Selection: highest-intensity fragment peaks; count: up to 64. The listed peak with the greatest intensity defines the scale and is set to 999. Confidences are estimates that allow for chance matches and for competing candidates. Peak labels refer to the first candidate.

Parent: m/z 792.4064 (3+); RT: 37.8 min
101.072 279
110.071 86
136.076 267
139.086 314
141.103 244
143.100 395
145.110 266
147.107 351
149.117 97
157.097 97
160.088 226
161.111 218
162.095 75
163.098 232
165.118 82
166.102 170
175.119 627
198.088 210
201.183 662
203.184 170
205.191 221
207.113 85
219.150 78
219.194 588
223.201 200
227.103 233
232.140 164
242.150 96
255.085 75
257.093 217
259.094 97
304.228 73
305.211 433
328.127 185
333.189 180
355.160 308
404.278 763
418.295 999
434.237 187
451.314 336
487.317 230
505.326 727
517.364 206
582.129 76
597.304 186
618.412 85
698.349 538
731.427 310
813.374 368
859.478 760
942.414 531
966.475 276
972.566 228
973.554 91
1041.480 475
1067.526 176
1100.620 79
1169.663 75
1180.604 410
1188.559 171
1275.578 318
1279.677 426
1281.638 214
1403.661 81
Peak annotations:
418.30: b1
859.48: b5
505.33: b2
175.12: y1
698.35: y6
942.41: y8
1041.48: y9
305.21: whole tag
813.37: y7
1275.58: y11
731.43: b4
355.16: internal PEQ
101.07: immonium Q
136.08: immonium Y
227.10: internal PE
487.32: b2-18
972.57: b6
434.24: y4
597.30: y5
333.19: y3
1188.56: y10
232.14: y2
242.15: internal QL
1403.66: y12
1100.62: b7
1169.66: b8-18
Matches:
  (itraq8)-ISPEQLQSFVEDTYTTGR: 99%
Modified residues: an iTRAQ 8-plex tag on the N-terminus
Molecular formula: C97[13C]7H163N26[15N]O36
Calculated monoisotopic mass: 2374.1959 Da
Mass error: +0.6 ppm
Matched intensity: 50%
From protein: Ubiquinol-cytochrome c reductase core protein 2a (A0A3Q1FGR6)
Taxon: Acanthochromis polyacanthus
Precursor neutral mass: 2374.197 Da
Residues the ladder does not order: P3-E4

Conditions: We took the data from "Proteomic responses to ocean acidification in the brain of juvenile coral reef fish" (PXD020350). Origin (species): Acanthochromis polyacanthus. The sample: material: whole brain; time: juvenile, 5 weeks old; extract: protein, tryptic peptides, SCX fractionated; mixed channels: control and elevated CO2 (short-term, long-term, inter-generational) for sensitive and tolerant parental phenotypes. The protein sample was treated with trypsin for digestion. These spectra were measured on Q Exactive HF.